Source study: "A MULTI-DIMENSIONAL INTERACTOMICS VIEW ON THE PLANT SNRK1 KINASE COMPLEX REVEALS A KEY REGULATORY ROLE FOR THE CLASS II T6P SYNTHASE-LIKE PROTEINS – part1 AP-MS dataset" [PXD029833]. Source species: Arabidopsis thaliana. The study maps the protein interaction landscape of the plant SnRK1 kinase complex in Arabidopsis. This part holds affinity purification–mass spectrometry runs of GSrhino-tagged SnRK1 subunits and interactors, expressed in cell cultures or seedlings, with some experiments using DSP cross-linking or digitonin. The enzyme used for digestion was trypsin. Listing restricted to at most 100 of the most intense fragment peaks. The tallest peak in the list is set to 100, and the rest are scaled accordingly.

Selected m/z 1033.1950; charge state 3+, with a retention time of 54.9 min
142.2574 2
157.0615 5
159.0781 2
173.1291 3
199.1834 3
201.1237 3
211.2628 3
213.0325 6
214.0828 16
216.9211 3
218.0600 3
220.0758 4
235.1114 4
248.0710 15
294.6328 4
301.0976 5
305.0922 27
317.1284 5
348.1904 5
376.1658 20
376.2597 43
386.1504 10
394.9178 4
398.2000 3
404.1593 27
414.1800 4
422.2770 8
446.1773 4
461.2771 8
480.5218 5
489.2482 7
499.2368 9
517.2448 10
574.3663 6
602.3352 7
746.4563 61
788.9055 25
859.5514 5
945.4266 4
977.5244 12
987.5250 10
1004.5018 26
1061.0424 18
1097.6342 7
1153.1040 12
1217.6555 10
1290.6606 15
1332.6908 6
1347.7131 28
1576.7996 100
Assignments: 422.2770 (y3 +FKK), 746.4563 (y6 +PNL), 859.5514 (y7 +I), 1217.6555 (y10 +DEN), 1332.6908 (y11 +D), 1576.7996 (y13 +PF), 788.9055 (y13²⁺), 1004.5018 (y17²⁺), 1061.0424 (y18²⁺ +L), 1153.1040 (y20²⁺ +AL), 1347.7131 (y23²⁺ +ILY), 248.0710 (b2 +SC[+57.0215]), 305.0922 (b3 +G), 404.1593 (b4 +V), 517.2448 (b5 +I), 977.5244 (b9), 386.1504 (b4-H2O), 499.2368 (b5-H2O), 220.0758 (a2), 376.1658 (a4), 489.2482 (a5), 159.0781 (internal GT), 218.0600 (internal C[+57.0215]G), 317.1284 (internal C[+57.0215]GV), 348.1904 (internal LYA), 461.2771 (internal ILYA)
Candidates:
* SC[+57.0215]GVILYALLC[+57.0215]GTLPFDDENIPNLFKK [99%]
Elemental formula: C141H221N33O41S2
Calculated monoisotopic mass: 3096.5664 Da
Mass error: -1.0 ppm
Share of listed intensity explained: 73%
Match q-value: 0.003
Neutral mass: 3096.563 Da
Termini: one end was not made by the enzyme
Order not shown by the fragments: S1-C2, L6-Y7, A8-L9, C11-L14, P15-F16, D18-N20, P22-L24, F25-K27